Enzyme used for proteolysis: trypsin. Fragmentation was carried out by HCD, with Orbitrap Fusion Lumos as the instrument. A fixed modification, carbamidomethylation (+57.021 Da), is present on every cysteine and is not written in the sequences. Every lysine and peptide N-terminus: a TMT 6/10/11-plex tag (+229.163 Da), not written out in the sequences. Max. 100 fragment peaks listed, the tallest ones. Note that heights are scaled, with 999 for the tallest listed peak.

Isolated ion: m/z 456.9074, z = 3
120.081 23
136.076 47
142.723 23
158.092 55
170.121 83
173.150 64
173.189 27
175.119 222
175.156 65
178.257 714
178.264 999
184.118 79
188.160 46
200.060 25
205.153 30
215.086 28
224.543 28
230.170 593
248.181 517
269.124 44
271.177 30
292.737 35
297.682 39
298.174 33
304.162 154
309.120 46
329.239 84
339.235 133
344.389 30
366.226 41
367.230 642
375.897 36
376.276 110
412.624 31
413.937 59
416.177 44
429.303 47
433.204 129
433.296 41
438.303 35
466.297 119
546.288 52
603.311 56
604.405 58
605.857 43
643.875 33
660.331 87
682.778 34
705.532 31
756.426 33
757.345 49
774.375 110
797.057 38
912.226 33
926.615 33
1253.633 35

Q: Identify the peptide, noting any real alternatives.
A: HVENGGLEER
How sure: 99%

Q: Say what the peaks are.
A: y1 = 175.119; y2 = 304.162; y3 = 433.204; y4 = 546.288; y5 = 603.311; y6 = 660.331; y7 = 774.375; b1 = 367.230; b1++ = 184.118; b2 = 466.297; b3++ = 298.174; y1-NH3 = 158.092; y3-NH3 = 416.177; y7-NH3 = 757.345; a1 = 339.235; a2 = 438.303; cleaved tag = 230.170

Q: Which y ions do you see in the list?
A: y1, y2, y3, y4, y5, y6 and y7.

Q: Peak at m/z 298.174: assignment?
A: The peak at m/z 298.174 belongs to b3++, i.e. the first 3 residues (HVE), charge 2+.

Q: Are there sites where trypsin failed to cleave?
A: There are none.

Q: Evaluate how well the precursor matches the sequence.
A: Against the calculated m/z of 456.9072, the error is +0.5 ppm.